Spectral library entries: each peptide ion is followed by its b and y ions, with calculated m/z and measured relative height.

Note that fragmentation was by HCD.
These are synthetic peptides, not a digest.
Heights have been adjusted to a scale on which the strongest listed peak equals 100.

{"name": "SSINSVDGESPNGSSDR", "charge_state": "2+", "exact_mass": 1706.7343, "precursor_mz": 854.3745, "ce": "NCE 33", "peakList": {"175.071": [6, "b2"],"175.119": [21, "y1"],"288.155": [7, "b3"],"290.146": [2, "y2"],"377.178": [6, "y3"],"402.198": [7, "b4"],"464.210": [4, "y4"],"489.230": [6, "b5"],"521.231": [7, "y5"],"635.274": [5, "y6"],"703.326": [1, "b7"],"710.800": [1, "y14++"],"732.327": [44, "y7"],"819.359": [55, "y8"],"948.402": [10, "y9"],"1005.423": [68, "y10"],"1120.450": [100, "y11"],"1219.519": [26, "y12"],"1306.551": [29, "y13"],"1420.594": [20, "y14"]}}

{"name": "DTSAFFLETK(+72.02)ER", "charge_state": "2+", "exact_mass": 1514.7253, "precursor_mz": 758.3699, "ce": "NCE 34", "peakList": {"175.119": [39, "y1"],"217.082": [20, "b2"],"304.114": [7, "b3"],"304.162": [8, "y2"],"375.151": [10, "b4"],"504.278": [10, "y3"],"522.219": [6, "b5"],"605.325": [35, "y4"],"734.368": [47, "y5"],"847.452": [69, "y6"],"994.520": [100, "y7"],"1141.589": [58, "y8"],"1212.626": [12, "y9"],"1299.658": [12, "y10"]}}

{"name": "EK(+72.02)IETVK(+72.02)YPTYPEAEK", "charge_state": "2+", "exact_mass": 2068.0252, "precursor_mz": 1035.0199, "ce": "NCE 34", "peakList": {"147.113": [10, "y1"],"330.166": [60, "b2"],"347.193": [17, "y3"],"443.250": [24, "b3"],"572.293": [9, "b4"],"573.288": [100, "y5"],"736.351": [19, "y6"],"837.399": [6, "y7"],"934.452": [65, "y8"],"1097.515": [28, "y9"],"1297.631": [13, "y10"]}}

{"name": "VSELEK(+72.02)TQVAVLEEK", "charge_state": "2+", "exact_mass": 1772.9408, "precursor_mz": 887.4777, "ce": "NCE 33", "peakList": {"147.113": [58, "y1"],"187.108": [20, "b2"],"276.155": [88, "y2"],"316.150": [62, "b3"],"405.198": [27, "y3"],"429.234": [20, "b4"],"518.282": [100, "y4"],"617.350": [47, "y5"],"688.388": [68, "y6"],"758.393": [16, "b6"],"787.456": [36, "y7"],"915.515": [31, "y8"],"987.499": [15, "b8"],"1016.562": [91, "y9"],"1216.678": [29, "y10"]}}

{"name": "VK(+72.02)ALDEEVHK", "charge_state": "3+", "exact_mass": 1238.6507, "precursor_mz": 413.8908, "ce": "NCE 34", "peakList": {"147.113": [62, "y1"],"284.172": [92, "y2"],"300.192": [86, "b2"],"371.229": [100, "b3"],"383.240": [30, "y3"],"435.222": [6, "y7++"],"484.313": [8, "b4"],"512.283": [29, "y4"],"599.340": [8, "b5"],"641.325": [28, "y5"],"756.352": [41, "y6"],"869.436": [16, "y7"],"940.473": [9, "y8"]}}

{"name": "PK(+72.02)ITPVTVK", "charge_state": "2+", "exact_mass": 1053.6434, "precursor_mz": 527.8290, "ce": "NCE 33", "peakList": {"147.113": [85, "y1"],"246.181": [40, "y2"],"298.176": [100, "b2"],"305.184": [10, "b5++"],"347.229": [37, "y3"],"405.242": [13, "b7++"],"411.260": [40, "b3"],"479.303": [5, "y8++"],"512.308": [64, "b4"],"543.350": [45, "y5"],"609.361": [6, "b5"],"644.398": [48, "y6"],"708.429": [28, "b6"],"757.482": [79, "y7"],"809.477": [23, "b7"],"957.598": [40, "y8"]}}